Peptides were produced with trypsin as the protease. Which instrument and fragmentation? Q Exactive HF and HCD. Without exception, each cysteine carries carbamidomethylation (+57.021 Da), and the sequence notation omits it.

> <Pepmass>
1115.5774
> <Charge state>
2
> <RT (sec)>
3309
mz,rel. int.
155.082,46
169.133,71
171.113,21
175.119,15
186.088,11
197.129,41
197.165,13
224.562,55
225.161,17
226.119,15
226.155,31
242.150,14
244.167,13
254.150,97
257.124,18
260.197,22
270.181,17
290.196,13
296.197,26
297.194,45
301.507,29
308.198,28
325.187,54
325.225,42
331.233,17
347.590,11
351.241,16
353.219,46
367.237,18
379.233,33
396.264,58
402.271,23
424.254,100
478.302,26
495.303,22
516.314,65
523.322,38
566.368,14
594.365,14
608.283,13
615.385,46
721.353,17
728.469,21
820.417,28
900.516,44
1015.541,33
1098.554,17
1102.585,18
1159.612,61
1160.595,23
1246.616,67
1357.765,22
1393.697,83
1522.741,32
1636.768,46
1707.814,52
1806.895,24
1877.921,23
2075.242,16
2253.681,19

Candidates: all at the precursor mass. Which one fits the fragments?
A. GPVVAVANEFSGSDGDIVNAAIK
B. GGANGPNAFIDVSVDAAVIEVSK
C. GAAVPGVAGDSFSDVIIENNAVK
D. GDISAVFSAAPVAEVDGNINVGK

GPVVAVANEFSGSDGDIVNAAIK, option A. Counting the matched b and y ions gives 23 for A, 1 for B, 1 for C and 0 for D.

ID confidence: 99%
Peak annotations:
| m/z | ion |
|---|---|
| 155.082 | b2 |
| 169.133 | int. PV-CO |
| 171.113 | int. VA |
| 186.088 | int. AN |
| 197.129 | int. PV |
| 226.155 | a3 |
| 242.150 | int. AVA |
| 254.150 | b3 |
| 257.124 | int. NAA |
| 260.197 | y2 |
| 270.181 | int. VVA |
| 296.197 | int. PVV |
| 325.225 | a4 |
| 331.233 | y3 |
| 353.219 | b4 |
| 367.237 | int. PVVA |
| 402.271 | y4 |
| 424.254 | b5 |
| 516.314 | y5 |
| 523.322 | b6 |
| 566.368 | a7 |
| 594.365 | b7 |
| 615.385 | y6 |
| 728.469 | y7 |
| 820.417 | b9-NH3 |
| 900.516 | y9 |
| 1015.541 | y10 |
| 1102.585 | y11 |
| 1159.612 | y12 |
| 1246.616 | y13 |
| 1393.697 | y14 |
| 1522.741 | y15 |
| 1636.768 | y16 |
| 1707.814 | y17 |
| 1806.895 | y18 |
| 1877.921 | y19 |